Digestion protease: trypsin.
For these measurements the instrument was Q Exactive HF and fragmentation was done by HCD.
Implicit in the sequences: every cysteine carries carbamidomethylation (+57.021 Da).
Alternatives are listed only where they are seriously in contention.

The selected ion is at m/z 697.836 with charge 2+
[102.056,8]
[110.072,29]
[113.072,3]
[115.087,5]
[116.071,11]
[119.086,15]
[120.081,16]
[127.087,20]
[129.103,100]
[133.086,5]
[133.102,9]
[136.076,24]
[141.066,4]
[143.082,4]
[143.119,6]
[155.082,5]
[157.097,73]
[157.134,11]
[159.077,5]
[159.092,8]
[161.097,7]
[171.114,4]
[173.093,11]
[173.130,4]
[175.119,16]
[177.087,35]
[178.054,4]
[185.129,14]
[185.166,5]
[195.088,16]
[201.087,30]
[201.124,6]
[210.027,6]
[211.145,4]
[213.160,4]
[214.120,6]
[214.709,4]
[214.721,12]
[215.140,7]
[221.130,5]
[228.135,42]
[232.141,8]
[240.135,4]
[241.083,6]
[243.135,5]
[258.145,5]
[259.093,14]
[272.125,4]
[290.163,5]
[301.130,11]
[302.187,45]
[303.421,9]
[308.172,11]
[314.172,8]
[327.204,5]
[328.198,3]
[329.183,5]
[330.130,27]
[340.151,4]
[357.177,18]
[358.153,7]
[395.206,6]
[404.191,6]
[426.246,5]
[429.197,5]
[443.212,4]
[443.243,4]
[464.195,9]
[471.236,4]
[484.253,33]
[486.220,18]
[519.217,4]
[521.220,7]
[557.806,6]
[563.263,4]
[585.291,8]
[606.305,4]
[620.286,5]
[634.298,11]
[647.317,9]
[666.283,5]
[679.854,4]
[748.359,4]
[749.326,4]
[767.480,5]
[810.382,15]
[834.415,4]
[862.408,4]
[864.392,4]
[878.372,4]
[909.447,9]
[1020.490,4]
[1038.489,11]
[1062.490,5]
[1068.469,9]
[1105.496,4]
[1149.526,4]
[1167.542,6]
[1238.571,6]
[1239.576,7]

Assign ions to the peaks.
{"175.119": "y1", "232.141": "y2", "404.191": "y4", "519.217": "y5", "666.283": "y6", "1068.469": "y10", "1238.571": "y12", "157.097": "b1", "214.120": "b2", "327.204": "b3", "129.103": "a1", "240.135": "int(GIS-H2O)", "258.145": "int(GIS)", "120.081": "F immonium", "1239.576": "y12 iso1"}

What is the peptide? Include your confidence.
(+43.01)-LGISDTVFDGDGR
P(correct): 0.85

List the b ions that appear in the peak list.
b1, b2 and b3.

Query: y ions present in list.
y1, y2, y4, y5, y6, y10 and y12.